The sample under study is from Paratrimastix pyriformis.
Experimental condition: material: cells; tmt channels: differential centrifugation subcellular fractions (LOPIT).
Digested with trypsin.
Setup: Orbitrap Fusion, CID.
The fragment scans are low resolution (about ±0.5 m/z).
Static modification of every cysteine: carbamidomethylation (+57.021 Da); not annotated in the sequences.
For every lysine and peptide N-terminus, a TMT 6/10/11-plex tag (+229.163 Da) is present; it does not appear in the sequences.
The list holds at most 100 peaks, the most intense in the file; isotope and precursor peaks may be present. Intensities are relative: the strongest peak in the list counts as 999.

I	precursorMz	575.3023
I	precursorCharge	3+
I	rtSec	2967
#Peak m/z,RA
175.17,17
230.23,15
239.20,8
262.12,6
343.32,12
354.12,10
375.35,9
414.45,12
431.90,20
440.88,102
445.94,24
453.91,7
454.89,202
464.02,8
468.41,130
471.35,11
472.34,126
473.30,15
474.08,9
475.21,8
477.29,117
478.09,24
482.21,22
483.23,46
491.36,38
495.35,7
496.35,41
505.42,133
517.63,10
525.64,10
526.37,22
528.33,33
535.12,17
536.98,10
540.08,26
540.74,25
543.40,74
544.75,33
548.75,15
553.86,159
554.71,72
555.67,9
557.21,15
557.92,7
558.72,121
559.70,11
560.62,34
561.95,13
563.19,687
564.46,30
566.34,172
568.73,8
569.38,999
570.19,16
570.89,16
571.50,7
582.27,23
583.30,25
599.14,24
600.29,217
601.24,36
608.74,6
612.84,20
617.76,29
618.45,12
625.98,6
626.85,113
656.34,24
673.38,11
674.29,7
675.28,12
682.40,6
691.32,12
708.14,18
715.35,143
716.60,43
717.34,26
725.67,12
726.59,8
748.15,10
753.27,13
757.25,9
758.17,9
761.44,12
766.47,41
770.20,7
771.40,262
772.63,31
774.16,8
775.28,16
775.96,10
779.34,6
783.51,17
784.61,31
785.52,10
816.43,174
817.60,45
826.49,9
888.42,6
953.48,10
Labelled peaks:
ion	m/z
y4	472.34
y5	600.29
y6	715.35
y7	816.43
y8^2+	477.29
b4	528.33
b6	656.34
b7	771.40
b8^2+	454.89
b9^2+	505.42
b11^2+	626.85
y5-H2O	582.27
y5-NH3	583.30
y8-H2O^2+	468.41
b9-H2O^2+	496.35
b10-H2O^2+	553.86
b14-H2O^2+	766.47
y10^2+ or b10^2+	563.19
p-H2O^3+	569.38
y4 isotope	473.30
y5 isotope	601.24
y7 isotope	817.60
First choice: LAGGAGDHTDQPTVR
Assignment confidence: 0.99
Modifications: only the fixed ones
Calculated monoisotopic mass: 1722.8852 Da
Mass error: -0.1 ppm
Bonds covered: 7 of 14
Protein match: Adaptor protein complex 4 (AP-4) (PAPYR_6180, A0ABQ8UIF9)
Organism: Paratrimastix pyriformis
Stretches of unproven order: L1-G4, A5-G6, P12-R15